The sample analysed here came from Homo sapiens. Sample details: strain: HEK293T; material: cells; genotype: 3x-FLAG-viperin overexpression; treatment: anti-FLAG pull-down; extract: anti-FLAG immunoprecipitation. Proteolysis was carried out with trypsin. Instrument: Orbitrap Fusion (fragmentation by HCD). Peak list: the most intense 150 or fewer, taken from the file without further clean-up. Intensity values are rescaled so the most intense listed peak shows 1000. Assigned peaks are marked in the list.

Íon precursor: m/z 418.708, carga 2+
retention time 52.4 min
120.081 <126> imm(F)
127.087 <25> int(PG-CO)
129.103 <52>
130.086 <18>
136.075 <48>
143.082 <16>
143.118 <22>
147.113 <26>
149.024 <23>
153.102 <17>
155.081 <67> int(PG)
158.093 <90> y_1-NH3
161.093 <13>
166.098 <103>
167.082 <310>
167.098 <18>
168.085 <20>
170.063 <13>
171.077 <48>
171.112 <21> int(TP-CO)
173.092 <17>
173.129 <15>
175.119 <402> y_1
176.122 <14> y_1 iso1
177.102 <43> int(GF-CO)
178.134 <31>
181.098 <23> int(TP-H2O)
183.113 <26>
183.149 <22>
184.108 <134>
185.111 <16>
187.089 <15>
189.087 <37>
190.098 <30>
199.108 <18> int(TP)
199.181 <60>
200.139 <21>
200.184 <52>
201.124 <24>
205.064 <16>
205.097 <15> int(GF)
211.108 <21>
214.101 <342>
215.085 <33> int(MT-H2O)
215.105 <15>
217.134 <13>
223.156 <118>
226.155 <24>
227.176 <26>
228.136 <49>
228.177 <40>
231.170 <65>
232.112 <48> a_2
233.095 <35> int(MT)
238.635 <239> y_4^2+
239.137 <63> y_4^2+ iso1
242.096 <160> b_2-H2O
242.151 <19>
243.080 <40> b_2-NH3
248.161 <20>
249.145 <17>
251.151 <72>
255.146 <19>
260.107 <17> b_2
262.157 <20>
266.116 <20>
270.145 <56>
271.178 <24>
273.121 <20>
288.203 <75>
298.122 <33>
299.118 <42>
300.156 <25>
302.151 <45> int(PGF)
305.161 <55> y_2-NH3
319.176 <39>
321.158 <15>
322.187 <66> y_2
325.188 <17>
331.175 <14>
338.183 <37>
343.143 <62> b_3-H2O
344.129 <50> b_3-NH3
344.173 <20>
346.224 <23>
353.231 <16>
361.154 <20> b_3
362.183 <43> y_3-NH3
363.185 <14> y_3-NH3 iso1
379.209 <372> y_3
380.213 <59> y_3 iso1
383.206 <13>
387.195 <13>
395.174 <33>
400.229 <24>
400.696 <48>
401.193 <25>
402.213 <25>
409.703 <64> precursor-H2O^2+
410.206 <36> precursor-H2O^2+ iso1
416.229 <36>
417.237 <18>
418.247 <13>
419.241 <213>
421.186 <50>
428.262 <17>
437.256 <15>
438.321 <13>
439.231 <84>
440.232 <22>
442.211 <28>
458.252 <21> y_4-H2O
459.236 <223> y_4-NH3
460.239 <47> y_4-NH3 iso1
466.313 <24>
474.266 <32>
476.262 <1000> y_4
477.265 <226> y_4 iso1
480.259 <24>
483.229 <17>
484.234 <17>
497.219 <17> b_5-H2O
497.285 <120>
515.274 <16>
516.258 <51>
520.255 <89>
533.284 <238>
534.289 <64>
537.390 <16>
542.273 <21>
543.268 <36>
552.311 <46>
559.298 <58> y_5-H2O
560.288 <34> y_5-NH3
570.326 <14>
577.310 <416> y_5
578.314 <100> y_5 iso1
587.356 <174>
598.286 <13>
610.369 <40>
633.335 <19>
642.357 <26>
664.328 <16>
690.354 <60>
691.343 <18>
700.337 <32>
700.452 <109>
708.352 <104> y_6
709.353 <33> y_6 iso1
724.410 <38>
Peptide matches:
  QMTPGFR - high
Mods: none | Calculated mass: 835.4011 Da | Intensity explained: 50% | Cleavages seen: 6 of 6 | Source protein: Dihydroxyacetone phosphate acyltransferase (GNPAT, O15228) | Residues: 500-506 | Species: Homo sapiens | Peptide ends: one end was not made by the enzyme | Order not shown by the fragments: none